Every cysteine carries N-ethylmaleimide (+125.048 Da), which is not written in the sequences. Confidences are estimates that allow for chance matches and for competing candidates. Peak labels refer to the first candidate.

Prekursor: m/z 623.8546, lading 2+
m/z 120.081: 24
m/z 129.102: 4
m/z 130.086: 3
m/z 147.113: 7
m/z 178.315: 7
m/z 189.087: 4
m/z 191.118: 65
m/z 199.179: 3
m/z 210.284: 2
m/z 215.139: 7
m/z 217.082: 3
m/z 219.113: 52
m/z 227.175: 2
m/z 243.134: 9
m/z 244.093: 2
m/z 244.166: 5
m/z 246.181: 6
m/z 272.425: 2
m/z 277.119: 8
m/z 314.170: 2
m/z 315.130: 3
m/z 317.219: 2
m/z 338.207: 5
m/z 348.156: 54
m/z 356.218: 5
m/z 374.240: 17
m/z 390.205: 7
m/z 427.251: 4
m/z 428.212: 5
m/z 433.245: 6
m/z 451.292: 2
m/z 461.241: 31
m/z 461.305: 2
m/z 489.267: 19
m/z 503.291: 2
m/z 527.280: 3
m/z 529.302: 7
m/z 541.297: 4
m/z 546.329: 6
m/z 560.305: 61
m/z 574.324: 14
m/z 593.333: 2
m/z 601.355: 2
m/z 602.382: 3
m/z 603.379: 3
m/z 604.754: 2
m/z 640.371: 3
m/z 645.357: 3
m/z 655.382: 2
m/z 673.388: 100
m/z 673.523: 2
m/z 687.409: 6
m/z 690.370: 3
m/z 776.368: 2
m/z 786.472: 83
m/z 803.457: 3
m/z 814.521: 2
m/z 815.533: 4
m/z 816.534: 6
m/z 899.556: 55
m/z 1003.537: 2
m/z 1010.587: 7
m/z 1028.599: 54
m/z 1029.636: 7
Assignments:
147.113: y(1)
246.181: y(2)
317.219: y(3)
374.240: y(4)
489.267: y(5)
560.305: y(6)
673.388: y(7)
786.472: y(8)
899.556: y(9)
1028.599: y(10)
219.113: b(2)
348.156: b(3)
461.241: b(4)
574.324: b(5)
687.409: b(6)
129.102: y(1)-H2O
130.086: y(1)-NH3
655.382: y(7)-H2O
1010.587: y(10)-H2O
191.118: a(2)
433.245: a(4)
546.329: a(5)
199.179: int LL-CO
215.139: int EL-CO
227.175: int LL
243.134: int EL
244.093: int ADG
277.119: int FE
315.130: int ADGA
338.207: int ELL-H2O
356.218: int ELL
390.205: int FEL
120.081: F immonium
Best match: AFELLLADGAVK
Certainty: very high, 99%
Modifications: none | Elemental formula: C58H95N13O17 | Error: -1.8 ppm | Explained intensity: 88% | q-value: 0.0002 | Precursor neutral mass: 1245.695 Da

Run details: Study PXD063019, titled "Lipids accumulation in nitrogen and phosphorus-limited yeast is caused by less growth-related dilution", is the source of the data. The study's record names Yarrowia lipolytica and Rhodotorula toruloides. The study tests whether lipid accumulation in nitrogen- or phosphorus-limited oleaginous yeasts comes from higher lipid biosynthetic flux or from less dilution by growth, using 13C-glucose tracing and quantitative proteomics in Rhodotorula toruloides and Yarrowia lipolytica. These runs are label-free, absolute-quantification proteomics of R. toruloides lysate spiked with the UPS2 standard and fractionated by reverse-phase HPLC. Conditions of this sample: strain: IFO0880; material: cells; method: label-free data-dependent acquisition, Orbitrap Fusion Lumos. Protease: trypsin. Tandem mass spectra were obtained by HCD.